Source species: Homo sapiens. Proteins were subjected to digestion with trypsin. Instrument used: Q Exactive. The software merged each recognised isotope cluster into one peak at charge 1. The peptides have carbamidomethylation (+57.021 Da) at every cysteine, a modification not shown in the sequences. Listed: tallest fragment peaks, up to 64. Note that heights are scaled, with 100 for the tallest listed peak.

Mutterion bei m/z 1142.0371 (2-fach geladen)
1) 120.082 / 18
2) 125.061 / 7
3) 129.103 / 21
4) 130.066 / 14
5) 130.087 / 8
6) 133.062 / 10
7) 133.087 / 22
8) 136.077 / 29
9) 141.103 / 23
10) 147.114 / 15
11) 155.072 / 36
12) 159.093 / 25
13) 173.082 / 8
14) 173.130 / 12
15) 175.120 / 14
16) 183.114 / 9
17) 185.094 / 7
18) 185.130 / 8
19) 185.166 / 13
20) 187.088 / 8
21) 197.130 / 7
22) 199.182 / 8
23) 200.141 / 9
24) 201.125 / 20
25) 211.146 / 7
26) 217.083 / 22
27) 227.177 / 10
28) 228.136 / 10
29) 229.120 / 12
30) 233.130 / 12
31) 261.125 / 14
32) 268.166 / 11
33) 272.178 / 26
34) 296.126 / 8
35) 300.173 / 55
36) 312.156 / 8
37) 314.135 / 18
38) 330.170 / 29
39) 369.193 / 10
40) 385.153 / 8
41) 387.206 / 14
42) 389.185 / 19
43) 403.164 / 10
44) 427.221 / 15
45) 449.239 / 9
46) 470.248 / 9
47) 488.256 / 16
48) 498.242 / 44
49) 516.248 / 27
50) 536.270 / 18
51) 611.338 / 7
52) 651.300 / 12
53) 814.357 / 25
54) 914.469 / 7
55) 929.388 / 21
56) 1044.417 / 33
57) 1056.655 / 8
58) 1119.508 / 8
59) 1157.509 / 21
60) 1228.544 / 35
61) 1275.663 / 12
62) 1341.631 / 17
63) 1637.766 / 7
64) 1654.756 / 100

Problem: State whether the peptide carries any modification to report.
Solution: The answer is no.

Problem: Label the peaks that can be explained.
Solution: 147.114 y1 +K, 449.239 y5, 536.270 y6 +S, 651.300 y7 +D, 814.357 y8 +Y, 929.388 y9 +D, 1044.417 y10 +D, 1157.509 y11 +I, 1228.544 y12 +A, 1341.631 y13 +I, 1654.756 y16 +PSE, 300.173 b2 +LW, 387.206 b3 +S, 516.248 b4 +E, 129.103 y1-H2O, 130.087 y1-NH3, 369.193 b3-H2O, 498.242 b4-H2O, 272.178 a2, 488.256 a4, 185.094 internal-PS, 185.130 internal-IA, 201.125 internal-ID-CO, 211.146 internal-IP, 217.083 internal-SE, 229.120 internal-ID, 296.126 internal-PSE-H2O, 312.156 internal-SEI-H2O, 314.135 internal-PSE, 330.170 internal-SEI, 385.153 internal-WSE-H2O, 403.164 internal-WSE, 427.221 internal-SEIP, 136.077 Y immonium, 159.093 W immonium

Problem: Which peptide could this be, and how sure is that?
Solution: LWSEIPSEIAIDDYDSSGASK
Probability correct: 99%

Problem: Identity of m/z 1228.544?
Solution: m/z 1228.544, ion y12, the last 12 residues (AIDDYDSSGASK), charge 1+.

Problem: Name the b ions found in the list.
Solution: b2, b3 and b4.

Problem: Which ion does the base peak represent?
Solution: mz=1654.756; ion=y16; description=the last 16 residues (PSEIAIDDYDSSGASK), charge 1+